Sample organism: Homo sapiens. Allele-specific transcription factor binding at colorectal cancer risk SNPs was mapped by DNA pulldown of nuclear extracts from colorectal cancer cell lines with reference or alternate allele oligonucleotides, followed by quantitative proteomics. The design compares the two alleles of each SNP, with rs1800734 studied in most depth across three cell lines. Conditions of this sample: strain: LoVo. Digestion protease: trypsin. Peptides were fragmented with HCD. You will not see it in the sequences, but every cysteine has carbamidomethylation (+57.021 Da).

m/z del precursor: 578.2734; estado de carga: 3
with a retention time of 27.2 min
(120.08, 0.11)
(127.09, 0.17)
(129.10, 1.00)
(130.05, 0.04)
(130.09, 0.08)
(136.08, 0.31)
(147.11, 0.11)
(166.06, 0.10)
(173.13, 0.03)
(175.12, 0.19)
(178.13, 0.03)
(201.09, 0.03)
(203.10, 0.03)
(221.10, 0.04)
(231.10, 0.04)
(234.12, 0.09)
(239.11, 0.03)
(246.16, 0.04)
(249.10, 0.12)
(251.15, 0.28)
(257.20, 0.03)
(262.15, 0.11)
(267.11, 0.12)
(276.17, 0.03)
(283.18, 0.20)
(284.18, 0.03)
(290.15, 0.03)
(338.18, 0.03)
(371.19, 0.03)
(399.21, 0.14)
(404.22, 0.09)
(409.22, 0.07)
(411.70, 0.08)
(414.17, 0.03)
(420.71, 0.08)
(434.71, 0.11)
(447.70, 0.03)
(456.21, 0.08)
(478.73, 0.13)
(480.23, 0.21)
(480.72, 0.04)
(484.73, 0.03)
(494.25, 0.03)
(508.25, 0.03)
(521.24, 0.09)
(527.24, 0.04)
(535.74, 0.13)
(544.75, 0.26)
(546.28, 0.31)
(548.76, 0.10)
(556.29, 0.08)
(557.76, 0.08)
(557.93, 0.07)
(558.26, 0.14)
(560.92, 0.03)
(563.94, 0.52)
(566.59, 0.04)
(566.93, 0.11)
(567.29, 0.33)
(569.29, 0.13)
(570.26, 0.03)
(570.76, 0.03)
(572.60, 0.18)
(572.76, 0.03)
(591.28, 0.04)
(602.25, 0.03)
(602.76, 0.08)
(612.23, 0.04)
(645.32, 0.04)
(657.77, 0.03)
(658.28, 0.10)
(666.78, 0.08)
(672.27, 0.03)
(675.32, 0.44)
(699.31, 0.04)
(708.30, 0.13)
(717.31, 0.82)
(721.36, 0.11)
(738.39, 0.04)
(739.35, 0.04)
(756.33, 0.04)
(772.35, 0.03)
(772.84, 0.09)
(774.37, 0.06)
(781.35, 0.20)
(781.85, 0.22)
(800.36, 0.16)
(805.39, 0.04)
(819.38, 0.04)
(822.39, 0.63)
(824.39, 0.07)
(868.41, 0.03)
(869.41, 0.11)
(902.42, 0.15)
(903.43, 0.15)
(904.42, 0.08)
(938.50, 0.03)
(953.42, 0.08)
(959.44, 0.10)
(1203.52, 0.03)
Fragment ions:
ion	m/z
imm. F	120.08
y1	175.12
internal-TE-CO	203.10
internal-TE	231.10
internal-EH-CO	239.11
internal-EH-H2O	249.10
y2	262.15
internal-EH	267.11
b2-NH3	283.18
y3	399.21
y6(2+)	411.70
b7-NH3(2+)	447.70
b7(2+)	456.21
y7(2+)	480.23
b8-NH3(2+)	521.24
y8-H2O(2+)	535.74
y8(2+)	544.75
y4	546.28
p-NH3(3+)	572.60
y9(2+)	602.25
b5	645.32
y10-H2O(2+)	657.77
y5-NH3	658.28
y10(2+)	666.78
y5	675.32
y11-H2O(2+)	708.30
y11(2+)	717.31
y12-H2O(2+)	772.35
y12-NH3(2+)	772.84
b6	774.37
y12(2+)	781.35
y12(2+) iso1	781.85
y6	822.39
y7	959.44
y9	1203.52
Possible sequences:
1. [Carbamyl]-KKTEDEHFEFHSR - 99%
Chemical formula: C75H109N23O25; Theoretical neutral mass: 1731.7965 Da; Precursor error: +1.1 ppm; Cleavages seen: 12 of 12; Protein: Targeting protein for Xklp2 (TPX2, Q9ULW0); Protein positions: 448-460; Species: Homo sapiens; Neutral mass: 1731.798 Da; Order not shown by the fragments: none